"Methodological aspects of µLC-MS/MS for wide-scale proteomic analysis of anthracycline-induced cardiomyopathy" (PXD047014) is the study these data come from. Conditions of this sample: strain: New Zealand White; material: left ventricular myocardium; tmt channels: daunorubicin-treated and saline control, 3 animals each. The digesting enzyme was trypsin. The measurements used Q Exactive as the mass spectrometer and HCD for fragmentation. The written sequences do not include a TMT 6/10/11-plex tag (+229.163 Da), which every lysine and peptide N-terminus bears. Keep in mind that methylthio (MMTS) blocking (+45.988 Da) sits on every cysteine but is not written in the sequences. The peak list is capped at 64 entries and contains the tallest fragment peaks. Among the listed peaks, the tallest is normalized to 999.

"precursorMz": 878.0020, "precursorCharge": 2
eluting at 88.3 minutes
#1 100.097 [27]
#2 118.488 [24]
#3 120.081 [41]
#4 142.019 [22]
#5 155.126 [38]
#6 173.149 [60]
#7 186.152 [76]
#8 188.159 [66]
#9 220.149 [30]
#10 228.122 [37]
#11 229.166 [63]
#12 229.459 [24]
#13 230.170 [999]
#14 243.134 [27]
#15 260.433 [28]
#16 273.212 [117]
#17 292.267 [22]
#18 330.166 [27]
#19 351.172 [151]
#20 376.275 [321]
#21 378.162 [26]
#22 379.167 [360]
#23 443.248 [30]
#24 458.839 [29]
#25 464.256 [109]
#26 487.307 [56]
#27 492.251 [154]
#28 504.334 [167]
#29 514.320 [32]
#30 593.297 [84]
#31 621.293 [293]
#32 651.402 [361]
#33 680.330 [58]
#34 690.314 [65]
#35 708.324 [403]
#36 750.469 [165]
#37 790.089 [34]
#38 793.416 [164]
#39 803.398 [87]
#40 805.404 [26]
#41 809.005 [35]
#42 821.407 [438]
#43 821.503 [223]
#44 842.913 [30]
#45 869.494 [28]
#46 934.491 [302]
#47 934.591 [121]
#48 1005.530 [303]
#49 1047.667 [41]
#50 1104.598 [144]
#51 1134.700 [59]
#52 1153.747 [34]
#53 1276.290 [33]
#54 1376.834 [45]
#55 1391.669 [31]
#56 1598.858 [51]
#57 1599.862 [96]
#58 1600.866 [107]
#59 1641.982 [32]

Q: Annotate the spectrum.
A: 376.275 y1 +K, 504.334 y2 +Q, 651.402 y3 +F, 750.469 y4 +V, 821.503 y5 +A, 934.591 y6 +I, 1047.667 y7 +L, 1134.700 y8 +S, 1376.834 y10 +IE, 379.167 b1 +C, 492.251 b2 +I, 621.293 b3 +E, 708.324 b4 +S, 821.407 b5 +L, 934.491 b6 +I, 1005.530 b7 +A, 1104.598 b8 +V, 487.307 y2-NH3, 690.314 b4-H2O, 803.398 b5-H2O, 351.172 a1, 464.256 a2, 593.297 a3, 680.330 a4, 793.416 a5, 869.494 precursor-NH3^2+, 243.134 internal IE, 330.166 internal IES, 443.248 internal IESL, 120.081 imm. F, 230.170 cleaved tag

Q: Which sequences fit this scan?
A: CIESLIAVFQK (high, 99%)

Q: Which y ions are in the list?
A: y1, y2, y3, y4, y5, y6, y7, y8 and y10.